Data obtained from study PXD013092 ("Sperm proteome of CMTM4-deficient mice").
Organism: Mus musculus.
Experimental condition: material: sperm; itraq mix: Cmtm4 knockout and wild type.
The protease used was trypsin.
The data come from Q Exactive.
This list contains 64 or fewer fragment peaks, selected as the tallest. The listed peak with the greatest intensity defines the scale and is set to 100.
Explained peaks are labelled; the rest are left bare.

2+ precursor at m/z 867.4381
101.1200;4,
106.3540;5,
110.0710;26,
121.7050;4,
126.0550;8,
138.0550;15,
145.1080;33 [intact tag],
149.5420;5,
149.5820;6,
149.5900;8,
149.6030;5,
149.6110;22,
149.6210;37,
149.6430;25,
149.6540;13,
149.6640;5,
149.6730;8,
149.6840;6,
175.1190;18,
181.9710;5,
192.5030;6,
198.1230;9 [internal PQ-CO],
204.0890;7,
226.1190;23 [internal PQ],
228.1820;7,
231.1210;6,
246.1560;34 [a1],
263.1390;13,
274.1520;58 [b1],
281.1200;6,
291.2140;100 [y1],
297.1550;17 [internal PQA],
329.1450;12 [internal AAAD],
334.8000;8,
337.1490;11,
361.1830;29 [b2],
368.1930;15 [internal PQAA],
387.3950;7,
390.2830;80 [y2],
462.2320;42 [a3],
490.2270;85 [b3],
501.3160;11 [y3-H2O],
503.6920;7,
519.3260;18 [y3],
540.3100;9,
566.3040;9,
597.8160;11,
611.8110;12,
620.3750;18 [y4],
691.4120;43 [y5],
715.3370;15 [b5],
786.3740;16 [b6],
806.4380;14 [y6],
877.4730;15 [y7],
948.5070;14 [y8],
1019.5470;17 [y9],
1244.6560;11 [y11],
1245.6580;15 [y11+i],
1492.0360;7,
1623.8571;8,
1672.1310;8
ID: [+144.1021]-ESEPQAAADATEVK[+144.1021]
Match confidence: 99%
Modified residues: an iTRAQ 4-plex tag on the N-terminus and an iTRAQ 4-plex tag on K14
Chemical formula: C67[13C]6H120N18[15N]2O28
Intensity explained: 67%
Cleavages seen: 12 of 13
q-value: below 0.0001
Taxon: Mus musculus
Measured neutral mass: 1732.862 Da
Residues whose order the peaks leave open: P4-Q5